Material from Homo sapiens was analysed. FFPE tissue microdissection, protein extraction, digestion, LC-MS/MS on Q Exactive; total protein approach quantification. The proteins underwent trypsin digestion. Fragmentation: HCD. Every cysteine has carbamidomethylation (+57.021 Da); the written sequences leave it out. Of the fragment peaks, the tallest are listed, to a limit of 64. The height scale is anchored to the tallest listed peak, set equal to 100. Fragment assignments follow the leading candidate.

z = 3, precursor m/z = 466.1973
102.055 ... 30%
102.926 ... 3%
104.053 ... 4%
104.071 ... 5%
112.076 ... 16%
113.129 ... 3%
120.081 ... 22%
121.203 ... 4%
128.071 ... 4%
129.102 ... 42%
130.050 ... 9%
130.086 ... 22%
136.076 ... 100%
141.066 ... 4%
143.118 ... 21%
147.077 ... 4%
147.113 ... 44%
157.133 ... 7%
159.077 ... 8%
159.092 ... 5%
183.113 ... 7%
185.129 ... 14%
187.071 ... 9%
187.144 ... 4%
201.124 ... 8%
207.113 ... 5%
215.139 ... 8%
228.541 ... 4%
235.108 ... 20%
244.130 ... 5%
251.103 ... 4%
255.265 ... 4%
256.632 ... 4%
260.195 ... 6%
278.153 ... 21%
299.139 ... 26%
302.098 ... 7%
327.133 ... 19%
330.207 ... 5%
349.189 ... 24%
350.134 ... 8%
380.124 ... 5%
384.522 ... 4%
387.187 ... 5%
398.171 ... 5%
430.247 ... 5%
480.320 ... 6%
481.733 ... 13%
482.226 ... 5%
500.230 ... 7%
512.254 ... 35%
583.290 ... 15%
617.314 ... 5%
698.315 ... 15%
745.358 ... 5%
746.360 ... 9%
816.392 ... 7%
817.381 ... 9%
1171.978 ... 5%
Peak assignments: {"147.113": "y1", "278.153": "y2", "349.189": "y3", "512.254": "y4", "256.632": "y4^2", "583.290": "y5", "698.315": "y6", "327.133": "b2", "398.171": "b3", "129.102": "y1-H2O", "130.086": "y1-NH3", "299.139": "a2", "159.077": "internal-AD-CO", "187.071": "internal-AD", "207.113": "internal-YA-CO", "235.108": "internal-YA", "302.098": "internal-DGE", "350.134": "internal-YAD", "102.055": "imm. E", "104.053": "imm. M", "136.076": "imm. Y"}
Best match: YYADGEDAYAMK
Probability: 99%
Molecular formula: C62H85N13O22S | Monoisotopic mass: 1395.5653 Da | Intensity explained: 64% | Precursor neutral mass: 1395.570 Da | Stretches of unproven order: D4-E6